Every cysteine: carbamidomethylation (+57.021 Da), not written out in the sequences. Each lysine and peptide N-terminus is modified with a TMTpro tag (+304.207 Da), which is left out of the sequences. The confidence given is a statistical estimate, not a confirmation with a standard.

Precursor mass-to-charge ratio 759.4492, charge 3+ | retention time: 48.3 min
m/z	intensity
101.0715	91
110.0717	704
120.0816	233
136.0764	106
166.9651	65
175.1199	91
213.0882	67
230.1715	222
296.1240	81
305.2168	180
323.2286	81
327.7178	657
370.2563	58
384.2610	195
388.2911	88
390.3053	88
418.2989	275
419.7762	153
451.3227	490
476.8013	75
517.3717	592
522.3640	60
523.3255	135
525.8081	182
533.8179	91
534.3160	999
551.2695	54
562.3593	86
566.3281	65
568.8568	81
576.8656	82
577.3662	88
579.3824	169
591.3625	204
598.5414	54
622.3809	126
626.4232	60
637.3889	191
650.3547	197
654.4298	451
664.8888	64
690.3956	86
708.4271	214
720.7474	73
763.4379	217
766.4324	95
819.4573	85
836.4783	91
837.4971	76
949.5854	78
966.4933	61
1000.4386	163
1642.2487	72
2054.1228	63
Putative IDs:
1. IVHIANDLFLQEQK (99%)
Chemical formula: C92[13C]14H172N22[15N]4O28; Error: +3.2 ppm; Bonds covered: 11 of 13; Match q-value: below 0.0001; Protein: Phosphorylase b kinase regulatory subunit alpha, skeletal muscle isoform (Phka1, P18826); Residues: 1172-1185; Organism: Mus musculus; Neutral mass: 2275.326 Da
Ions assigned: 451.3227 = y1, 579.3824 = y2, 708.4271 = y3, 836.4783 = y4, 418.2989 = b1, 517.3717 = b2, 654.4298 = b3, 327.7178 = b3++, 384.2610 = b4++, 419.7762 = b5++, 476.8013 = b6++, 534.3160 = b7++, 562.3593 = y2-NH3, 819.4573 = y4-NH3, 525.8081 = b7-NH3++, 390.3053 = a1, 101.0715 = Q immonium, 110.0717 = H immonium, 120.0816 = F immonium, 305.2168 = cleaved tag

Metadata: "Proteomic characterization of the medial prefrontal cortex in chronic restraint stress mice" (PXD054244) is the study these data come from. Source species: Mus musculus. The sample: material: medial prefrontal cortex. The digesting enzyme was trypsin. Instrument used: Orbitrap Fusion Lumos.